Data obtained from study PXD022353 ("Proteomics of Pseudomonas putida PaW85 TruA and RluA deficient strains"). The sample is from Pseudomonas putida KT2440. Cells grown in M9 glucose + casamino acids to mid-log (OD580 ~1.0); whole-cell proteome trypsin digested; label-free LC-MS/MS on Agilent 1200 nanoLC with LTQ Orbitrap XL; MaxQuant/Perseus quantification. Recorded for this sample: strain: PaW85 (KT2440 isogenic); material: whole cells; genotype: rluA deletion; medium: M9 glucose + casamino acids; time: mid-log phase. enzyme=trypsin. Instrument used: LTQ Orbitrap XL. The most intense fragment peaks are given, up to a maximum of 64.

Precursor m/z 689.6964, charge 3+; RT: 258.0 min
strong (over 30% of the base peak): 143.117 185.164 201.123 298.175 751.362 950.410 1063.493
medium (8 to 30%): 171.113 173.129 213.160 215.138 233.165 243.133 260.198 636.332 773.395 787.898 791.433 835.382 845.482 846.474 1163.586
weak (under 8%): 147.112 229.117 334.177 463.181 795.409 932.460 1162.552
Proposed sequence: VLSTVQYLVLDEADEMLK as its M+1 isotope, probability 45%; VLQTVNHLVLDEADEMLK, probability 40%
Neutral mass: 2066.067 Da (M+1 peak)
Assigned peaks (best match):
- a2, 185.16
- y8, 950.41
- y9, 1063.49
- int. LS, 201.12
- y7, 835.38
- int. LS-CO, 173.13
- b7, 791.43
- b2, 213.16
- y2, 260.20
- y1, 147.11
- int. LD, 229.12
- y10, 1162.55